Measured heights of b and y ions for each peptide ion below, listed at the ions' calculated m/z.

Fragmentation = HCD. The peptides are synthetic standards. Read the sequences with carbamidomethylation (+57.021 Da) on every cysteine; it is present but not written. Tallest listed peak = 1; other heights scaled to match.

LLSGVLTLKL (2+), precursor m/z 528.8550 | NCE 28
  (132.102 0.01) (y1)
  (227.175 0.30) (b2)
  (260.197 0.07) (y2)
  (314.207 0.03) (b3)
  (371.229 0.01) (b4)
  (373.281 0.04) (y3)
  (463.308 0.03) (b9 2+)
  (470.297 0.03) (b5)
  (472.313 0.02) (y9 2+)
  (474.329 0.06) (y4)
  (587.413 0.10) (y5)
  (684.429 0.02) (b7)
  (686.481 0.02) (y6)
  (743.503 0.09) (y7)
  (830.535 1.00) (y8)
  (925.608 0.02) (b9)
  (943.619 0.12) (y9)

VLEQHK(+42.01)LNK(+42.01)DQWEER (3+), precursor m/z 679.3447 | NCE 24
  (175.119 0.07) (y1)
  (213.160 0.23) (b2)
  (310.145 0.06) (y4 2+)
  (433.204 0.19) (y3)
  (502.780 0.06) (b8 2+)
  (516.741 0.09) (y7 2+)
  (573.762 0.20) (y8 2+)
  (587.833 0.24) (b9 2+)
  (619.283 0.23) (y4)
  (645.346 0.23) (b10 2+)
  (709.375 0.10) (b11 2+)
  (747.342 0.19) (y5)
  (783.887 0.07) (y11 2+)
  (802.415 0.06) (b12 2+)
  (847.916 0.06) (y12 2+)
  (862.369 0.39) (y6)
  (890.509 0.16) (b7)
  (912.437 1.00) (y13 2+)
  (968.979 0.26) (y14 2+)
  (1004.552 0.10) (b8)
  (1032.474 0.17) (y7)
  (1146.517 0.07) (y8)

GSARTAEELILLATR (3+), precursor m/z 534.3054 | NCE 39
  (145.061 0.01) (b2)
  (175.119 0.23) (y1)
  (276.167 0.10) (y2)
  (337.167 0.02) (b7 2+)
  (347.204 0.50) (y3)
  (372.199 0.04) (b4)
  (401.688 0.05) (b8 2+)
  (458.230 0.04) (b9 2+)
  (460.288 0.83) (y4)
  (473.247 0.02) (b5)
  (544.284 0.05) (b6)
  (573.372 1.00) (y5)
  (673.326 0.20) (b7)
  (686.456 0.30) (y6)
  (799.540 0.05) (y7)
  (802.369 0.83) (b8)
  (915.453 0.48) (b9)
  (1028.537 0.14) (b10)
  (1141.621 0.02) (b11)

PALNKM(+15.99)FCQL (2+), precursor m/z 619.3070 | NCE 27
  (132.102 0.10) (y1)
  (169.097 1.00) (b2)
  (260.160 0.42) (y2)
  (282.181 0.36) (b3)
  (396.224 0.29) (b4)
  (409.715 0.06) (b7 2+)
  (420.191 0.26) (y3)
  (489.730 0.16) (b8 2+)
  (524.319 0.15) (b5)
  (535.262 0.15) (y8 2+)
  (553.760 0.77) (b9 2+)
  (567.260 0.05) (y4)
  (570.781 0.06) (y9 2+)
  (671.354 0.10) (b6)
  (714.295 0.09) (y5)
  (818.423 0.28) (b7)
  (842.390 0.22) (y6)
  (956.433 0.60) (y7)
  (978.454 0.41) (b8)
  (1069.517 0.72) (y8)
  (1106.512 0.07) (b9)
  (1140.554 0.43) (y9)

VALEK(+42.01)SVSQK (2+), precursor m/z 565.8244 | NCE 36
  (147.113 0.24) (y1)
  (171.113 1.00) (b2)
  (275.171 0.15) (y2)
  (284.197 0.15) (b3)
  (359.708 0.07) (y6 2+)
  (362.203 0.94) (y3)
  (413.239 0.26) (b4)
  (424.230 0.03) (y7 2+)
  (461.272 0.31) (y4)
  (480.772 0.11) (y8 2+)
  (548.304 0.84) (y5)
  (583.345 0.01) (b5)
  (670.377 0.02) (b6)
  (718.409 0.86) (y6)
  (847.452 0.77) (y7)
  (960.536 0.50) (y8)
  (1031.573 0.28) (y9)

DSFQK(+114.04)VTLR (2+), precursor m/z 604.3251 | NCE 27
  (175.119 0.29) (y1)
  (203.066 0.12) (b2)
  (288.203 0.24) (y2)
  (350.135 0.09) (b3)
  (365.732 0.02) (y5 2+)
  (389.251 0.83) (y3)
  (429.761 0.26) (y6 2+)
  (478.193 0.12) (b4)
  (488.319 0.93) (y4)
  (503.296 0.97) (y7 2+)
  (546.812 0.26) (y8 2+)
  (720.331 0.16) (b5)
  (730.457 1.00) (y5)
  (819.400 0.12) (b6)
  (858.516 0.60) (y6)
  (920.447 0.03) (b7)
  (1005.584 0.14) (y7)
  (1033.531 0.04) (b8)